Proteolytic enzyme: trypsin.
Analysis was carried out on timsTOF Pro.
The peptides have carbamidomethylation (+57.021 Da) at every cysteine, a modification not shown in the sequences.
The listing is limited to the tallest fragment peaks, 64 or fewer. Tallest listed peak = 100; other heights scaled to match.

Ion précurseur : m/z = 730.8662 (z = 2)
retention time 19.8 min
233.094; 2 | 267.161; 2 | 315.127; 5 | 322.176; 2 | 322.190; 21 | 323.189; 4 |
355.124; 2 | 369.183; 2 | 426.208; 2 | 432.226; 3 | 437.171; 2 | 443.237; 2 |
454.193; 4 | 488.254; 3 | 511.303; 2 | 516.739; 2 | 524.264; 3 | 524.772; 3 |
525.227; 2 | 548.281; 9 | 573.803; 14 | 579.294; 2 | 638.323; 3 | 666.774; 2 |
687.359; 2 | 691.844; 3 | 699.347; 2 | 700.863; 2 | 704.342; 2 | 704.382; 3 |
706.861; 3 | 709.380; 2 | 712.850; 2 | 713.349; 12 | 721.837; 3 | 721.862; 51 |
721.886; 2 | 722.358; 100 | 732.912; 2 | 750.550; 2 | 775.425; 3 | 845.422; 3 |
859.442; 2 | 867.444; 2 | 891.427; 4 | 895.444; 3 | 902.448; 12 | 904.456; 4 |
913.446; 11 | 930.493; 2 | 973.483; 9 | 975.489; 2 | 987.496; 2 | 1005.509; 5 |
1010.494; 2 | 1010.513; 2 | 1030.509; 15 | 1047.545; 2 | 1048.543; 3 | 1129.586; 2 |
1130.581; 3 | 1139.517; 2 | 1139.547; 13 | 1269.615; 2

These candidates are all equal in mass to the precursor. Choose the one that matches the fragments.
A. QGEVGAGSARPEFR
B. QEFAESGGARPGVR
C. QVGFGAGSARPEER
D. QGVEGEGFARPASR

Answer: A (QGEVGAGSARPEFR). The b and y ion matches total 12 for A, 0 for B, 3 for C and 3 for D.

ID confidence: 99%
Marked peaks:
322.190  y_2
548.281  y_4
704.382  y_5
775.425  y_6
1047.545  y_10
524.264  y_10(2+)
573.803  y_11(2+)
638.323  y_12(2+)
315.127  b_3
913.446  b_10
1010.494  b_11
1139.547  b_12
687.359  y_5-NH3
845.422  y_7-NH3
902.448  y_8-NH3
973.483  y_9-NH3
1030.509  y_10-NH3
1129.586  y_11-NH3
454.193  b_5-NH3
525.227  b_6-NH3
895.444  b_10-H2O
721.862  precursor-H2O(2+)
722.358  precursor-NH3(2+)
1048.543  y_10 13C
1130.581  y_11-NH3 13C